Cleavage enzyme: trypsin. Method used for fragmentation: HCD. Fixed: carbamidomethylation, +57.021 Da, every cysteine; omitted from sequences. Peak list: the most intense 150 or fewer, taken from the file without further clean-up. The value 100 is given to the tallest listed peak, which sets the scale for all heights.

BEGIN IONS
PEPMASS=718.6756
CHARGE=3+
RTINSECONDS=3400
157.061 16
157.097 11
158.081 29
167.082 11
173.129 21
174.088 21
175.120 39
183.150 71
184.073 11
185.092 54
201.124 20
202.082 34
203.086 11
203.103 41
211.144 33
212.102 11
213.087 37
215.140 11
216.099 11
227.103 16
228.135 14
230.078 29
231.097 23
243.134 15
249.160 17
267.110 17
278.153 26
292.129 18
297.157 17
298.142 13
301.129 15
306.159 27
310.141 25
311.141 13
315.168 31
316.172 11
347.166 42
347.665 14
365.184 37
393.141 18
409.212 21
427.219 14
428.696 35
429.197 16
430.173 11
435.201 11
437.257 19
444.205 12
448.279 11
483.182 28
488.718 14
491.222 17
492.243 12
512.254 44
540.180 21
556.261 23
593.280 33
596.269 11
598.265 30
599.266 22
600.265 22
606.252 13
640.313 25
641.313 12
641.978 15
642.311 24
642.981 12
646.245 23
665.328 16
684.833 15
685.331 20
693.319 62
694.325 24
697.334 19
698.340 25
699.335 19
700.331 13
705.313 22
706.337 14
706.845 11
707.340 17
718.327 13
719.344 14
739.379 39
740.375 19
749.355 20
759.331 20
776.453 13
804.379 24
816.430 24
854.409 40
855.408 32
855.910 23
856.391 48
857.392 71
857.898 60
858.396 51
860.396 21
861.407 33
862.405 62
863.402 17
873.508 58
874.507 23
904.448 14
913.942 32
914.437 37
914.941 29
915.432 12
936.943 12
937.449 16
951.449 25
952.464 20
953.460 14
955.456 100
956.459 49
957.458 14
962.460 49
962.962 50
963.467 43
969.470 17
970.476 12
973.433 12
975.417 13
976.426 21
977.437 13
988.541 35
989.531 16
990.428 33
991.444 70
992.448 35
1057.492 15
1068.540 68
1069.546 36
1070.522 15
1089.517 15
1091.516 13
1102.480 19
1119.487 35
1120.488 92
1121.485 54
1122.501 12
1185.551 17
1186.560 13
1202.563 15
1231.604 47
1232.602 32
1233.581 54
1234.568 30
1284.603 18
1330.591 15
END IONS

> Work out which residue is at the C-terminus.
Lysine [K].

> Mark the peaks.
y2+ (278.15); y3+ (365.18); y4+ (512.25); y5+ (640.31); y6+ (739.38); y7+ (854.41); y8+ (955.46); y9+ (1068.54); y10+ (1231.60); y11++ (684.83); y12++ (749.36); y14++ (857.39); y15++ (913.94); y16++ (962.46); y16+++ (641.98); b2+ (231.10); y8-H2O+ (937.45); b2-H2O+ (213.09); b3-H2O+ (310.14); a2+ (203.10); internal PLSE (427.22); internal EHY (430.17); internal SEEH (483.18); internal PLSEE (556.26); internal PLSEEH (693.32); y5+ iso1 (641.31); y16+++ iso1 (642.31); y11++ iso1 (685.33); internal PLSEEH iso1 (694.33); y7+ iso1 (855.41); y14++ iso1 (857.90); y14++ iso2 (858.40); y15++ iso1 (914.44); y15++ iso2 (914.94); y8+ iso1 (956.46); y8+ iso2 (957.46); y16++ iso1 (962.96); y16++ iso2 (963.47); y9+ iso1 (1069.55); y10+ iso1 (1232.60)

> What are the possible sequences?
ETPLSEEHYITDVQFSMK
Estimated probability: 0.99